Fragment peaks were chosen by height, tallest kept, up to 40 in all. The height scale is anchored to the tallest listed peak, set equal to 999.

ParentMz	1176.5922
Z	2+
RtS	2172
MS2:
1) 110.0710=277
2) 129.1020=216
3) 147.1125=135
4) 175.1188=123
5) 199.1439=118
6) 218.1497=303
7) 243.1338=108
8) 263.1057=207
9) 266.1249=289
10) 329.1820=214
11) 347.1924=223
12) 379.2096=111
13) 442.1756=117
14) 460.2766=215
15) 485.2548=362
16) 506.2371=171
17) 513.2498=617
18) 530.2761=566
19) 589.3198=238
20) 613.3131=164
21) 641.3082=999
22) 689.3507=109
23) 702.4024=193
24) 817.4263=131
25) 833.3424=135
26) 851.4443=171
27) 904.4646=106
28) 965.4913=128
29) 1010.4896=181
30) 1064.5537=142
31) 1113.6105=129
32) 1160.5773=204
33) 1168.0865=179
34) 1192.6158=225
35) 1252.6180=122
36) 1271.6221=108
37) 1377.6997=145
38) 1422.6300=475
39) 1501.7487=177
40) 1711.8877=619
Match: VM[+31.9898]IHQPLGGVQGQASDIEIEAK (highly likely)
Molecular formula: C100H166N28O35S
Monoisotopic mass: 2351.1791 Da
Precursor mass error: -3.9 ppm
Explained intensity: 77%
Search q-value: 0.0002
Source protein: ATP-dependent Clp protease proteolytic subunit (clpP, A0A2M8M9X5)
Organism: Prevotella intermedia
Observed mass: 2351.170 Da
Order not fixed by the main ion series: V1-M2, I3-H4, P6-L7, G12-Q13
Labelled peaks: 110.0710 -> H immonium, 129.1020 -> y1-H2O+, 147.1125 -> y1+, 218.1497 -> y2+, 243.1338 -> internal IE, 263.1057 -> b2+, 266.1249 -> internal HQ, 329.1820 -> y3-H2O+, 347.1924 -> y3+, 379.2096 -> internal IHQ, 460.2766 -> y4+, 485.2548 -> a4+, 513.2498 -> b4+, 589.3198 -> y5+, 613.3131 -> a5+, 641.3082 -> b5+, 689.3507 -> b13++, 702.4024 -> y6+, 817.4263 -> y7+, 851.4443 -> b7+, 904.4646 -> y8+, 965.4913 -> b9+, 1064.5537 -> b10+, 1160.5773 -> y11+, 1168.0865 -> parent-NH3++, 1192.6158 -> b11+, 1271.6221 -> y12-NH3+, 1377.6997 -> b13+, 1501.7487 -> y15+, 1711.8877 -> y17+

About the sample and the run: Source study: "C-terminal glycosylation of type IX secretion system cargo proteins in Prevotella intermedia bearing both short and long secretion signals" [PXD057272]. Derived from Prevotella intermedia ATCC 25611 = DSM 20706. Sample details: strain: ATCC 25611; medium: brain-heart infusion and tryptic soy broth with hemin, vitamin K and cysteine; time: 24 h growth. Proteins were digested with trypsin. Run on Orbitrap Fusion Lumos.